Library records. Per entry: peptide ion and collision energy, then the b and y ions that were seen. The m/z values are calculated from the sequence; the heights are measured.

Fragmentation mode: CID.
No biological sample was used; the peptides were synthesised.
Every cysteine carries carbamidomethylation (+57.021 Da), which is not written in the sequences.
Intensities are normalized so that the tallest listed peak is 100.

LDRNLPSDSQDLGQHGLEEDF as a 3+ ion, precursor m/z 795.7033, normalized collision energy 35
281.113 = 10 y2; 410.156 = 5 y3; 456.233 = 2 b8^2; 499.262 = 2 b4; 516.225 = 3 y9^2; 539.198 = 8 y4;
563.778 = 5 b10^2; 572.767 = 3 y10^2; 612.346 = 17 b5; 621.291 = 11 b11^2; 630.281 = 4 y11^2; 652.282 = 2 y5;
677.833 = 22 b12^2; 694.310 = 16 y12^2; 706.344 = 6 b13^2; 709.304 = 3 y6; 737.826 = 7 y13^2; 770.374 = 8 b14^2;
838.903 = 6 b15^2; 846.363 = 3 y7; 867.414 = 5 b16^2; 887.382 = 20 y16^2; 911.458 = 7 b8; 923.956 = 94 b17^2;
943.924 = 1 y17^2; 974.421 = 2 y8; 988.477 = 94 b18^2; 998.490 = 3 b9; 1031.443 = 14 y9; 1052.998 = 100 b19^2;
1078.996 = 2 y19^2; 1110.512 = 93 b20^2; 1126.549 = 2 b10; 1144.527 = 3 y10; 1241.576 = 4 b11; 1259.554 = 3 y11;
1354.660 = 2 b12

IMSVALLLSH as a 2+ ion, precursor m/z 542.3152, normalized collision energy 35
156.077 = 3 y1; 243.109 = 32 y2; 245.132 = 1 b2; 332.164 = 65 b3; 356.193 = 71 y3; 420.253 = 7 y8^2;
431.232 = 36 b4; 469.277 = 90 y4; 485.773 = 13 y9^2; 502.269 = 75 b5; 582.361 = 87 y5; 615.353 = 62 b6;
653.398 = 96 y6; 728.438 = 77 b7; 752.466 = 100 y7; 839.499 = 3 y8; 841.522 = 49 b8; 928.554 = 12 b9

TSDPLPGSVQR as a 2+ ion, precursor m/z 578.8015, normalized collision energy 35
175.119 = 3 y1; 189.087 = 2 b2; 303.178 = 3 y2; 304.114 = 14 b3; 322.180 = 5 y6^2; 378.722 = 3 y7^2;
401.167 = 5 b4; 402.246 = 3 y3; 484.762 = 45 y9^2; 489.278 = 2 y4; 514.251 = 63 b5; 528.278 = 3 y10^2;
546.299 = 8 y5; 611.304 = 2 b6; 643.352 = 100 y6; 668.325 = 2 b7; 755.357 = 2 b8; 756.436 = 4 y7;
853.489 = 36 y8; 854.425 = 18 b9; 968.516 = 8 y9; 982.484 = 3 b10

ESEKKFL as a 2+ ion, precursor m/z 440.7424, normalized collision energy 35
132.102 = 9 y1; 217.082 = 17 b2; 237.613 = 4 b4^2; 268.184 = 19 y4^2; 279.170 = 40 y2; 301.661 = 4 b5^2;
332.705 = 11 y5^2; 346.124 = 11 b3; 375.195 = 100 b6^2; 376.221 = 77 y6^2; 407.265 = 26 y3; 474.219 = 6 b4;
535.360 = 60 y4; 602.314 = 26 b5; 664.403 = 38 y5; 749.383 = 32 b6; 751.435 = 6 y6

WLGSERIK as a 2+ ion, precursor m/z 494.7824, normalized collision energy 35
273.174 = 5 y4^2; 300.171 = 16 b2; 345.201 = 7 y6^2; 357.192 = 2 b3; 401.743 = 6 y7^2; 416.298 = 7 y3;
545.341 = 3 y4; 573.267 = 2 b5; 632.373 = 5 y5; 689.394 = 100 y6; 729.368 = 2 b6; 802.478 = 8 y7;
842.452 = 5 b7

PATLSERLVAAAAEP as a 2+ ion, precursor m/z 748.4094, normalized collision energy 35
387.187 = 2 y4; 519.801 = 1 b10^2; 529.262 = 1 y6; 555.319 = 5 b11^2; 590.838 = 16 b12^2; 626.356 = 14 b13^2;
690.878 = 100 b14^2; 868.489 = 1 b8; 967.557 = 9 b9; 1038.594 = 7 b10; 1109.631 = 10 b11; 1180.668 = 5 b12;
1251.706 = 5 b13; 1380.748 = 2 b14

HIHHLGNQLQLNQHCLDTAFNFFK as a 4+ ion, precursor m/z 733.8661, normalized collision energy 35
251.150 = 16 b2; 263.138 = 4 b4^2; 270.477 = 3 b7^3; 294.181 = 11 y2; 313.163 = 3 b8^3; 319.680 = 8 b5^2;
348.190 = 7 b6^2; 351.684 = 3 y5^2; 387.203 = 4 y6^2; 388.209 = 7 b3; 393.544 = 4 b10^3; 405.212 = 16 b7^2;
431.239 = 1 b11^3; 437.727 = 4 y7^2; 441.250 = 8 y3; 467.220 = 5 y11^3; 469.241 = 59 b8^2; 495.240 = 1 y8^2;
509.906 = 4 y12^3; 511.939 = 21 b13^3; 525.268 = 32 b4; 525.783 = 59 b9^2; 551.782 = 12 y9^2; 555.293 = 16 y4;
557.626 = 25 b14^3; 589.812 = 59 b10^2; 610.969 = 38 b15^3; 628.302 = 44 y15^3; 631.797 = 21 y10^2; 638.352 = 18 b5;
646.355 = 30 b11^2; 648.664 = 11 b16^3; 665.996 = 21 y16^3; 687.006 = 47 b17^3; 695.374 = 21 b6; 700.327 = 37 y11^2;
702.361 = 44 y5; 703.376 = 44 b12^2; 708.683 = 23 y17^3; 720.689 = 7 b18^3; 744.368 = 11 b19^3; 746.697 = 4 y18^3;
764.356 = 14 y12^2; 765.704 = 26 y19^3; 767.405 = 34 b13^2; 773.398 = 25 y6; 793.391 = 4 b20^3; 803.399 = 29 y20^3;
809.417 = 12 b7; 821.378 = 26 y13^2; 831.405 = 11 b21^3; 835.935 = 18 b14^2; 849.085 = 34 y21^3; 874.446 = 48 y7;
877.920 = 51 y14^2; 880.428 = 23 b22^3; 894.771 = 100 y22^3; 915.950 = 27 b15^2; 929.450 = 18 b23^3; 932.466 = 10 y23^3;
937.475 = 22 b8; 941.949 = 21 y15^2; 972.492 = 8 b16^2; 989.473 = 49 y8; 998.491 = 63 y16^2; 1030.006 = 5 b17^2;
1050.559 = 12 b9; 1062.520 = 7 y17^2; 1080.529 = 4 b18^2; 1102.557 = 23 y9; 1116.048 = 3 b19^2; 1119.542 = 11 y18^2;
1148.052 = 36 y19^2; 1189.582 = 4 b20^2; 1246.604 = 10 b21^2; 1262.587 = 25 y10; 1320.138 = 8 b22^2; 1399.646 = 3 y11

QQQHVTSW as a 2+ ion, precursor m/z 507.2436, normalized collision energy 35
205.097 = 63 y1; 292.129 = 100 y2; 393.177 = 26 y3; 405.199 = 16 b7^2; 492.245 = 11 y4; 621.310 = 21 b5;
629.304 = 5 y5; 722.358 = 32 b6; 757.363 = 11 y6; 809.390 = 26 b7

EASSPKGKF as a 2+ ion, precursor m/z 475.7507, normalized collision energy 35
166.086 = 44 y1; 201.087 = 11 b2; 351.203 = 22 y3; 375.151 = 44 b4; 393.211 = 44 b8^2; 411.229 = 100 y8^2;
576.350 = 67 y5; 663.382 = 22 y6; 750.414 = 56 y7; 785.415 = 56 b8

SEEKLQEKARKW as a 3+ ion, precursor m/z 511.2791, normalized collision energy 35
205.097 = 4 y1; 217.082 = 11 b2; 344.716 = 8 y5^2; 346.124 = 3 b3; 358.185 = 2 b6^2; 409.238 = 2 y6^2;
422.706 = 3 b7^2; 473.267 = 4 y7^2; 474.219 = 5 b4; 486.753 = 4 b8^2; 489.293 = 14 y3; 529.809 = 17 y8^2;
560.330 = 11 y4; 587.304 = 3 b5; 593.856 = 24 y9^2; 600.323 = 2 b10^2; 658.378 = 100 y10^2; 664.370 = 19 b11^2;
688.425 = 4 y5; 715.362 = 2 b6; 722.899 = 4 y11^2; 817.468 = 2 y6; 844.405 = 3 b7

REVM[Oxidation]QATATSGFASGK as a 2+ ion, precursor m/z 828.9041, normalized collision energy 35
291.166 = 50 y3; 362.203 = 50 y4; 566.293 = 50 y6; 653.325 = 50 y7; 660.313 = 25 b5; 731.350 = 50 b6;
754.373 = 75 y8; 903.435 = 75 b8; 926.458 = 50 y10; 1004.483 = 50 b9; 1091.515 = 50 b10; 1148.536 = 50 b11;
1295.605 = 75 b12; 1366.642 = 100 b13; 1453.674 = 50 b14; 1510.695 = 25 b15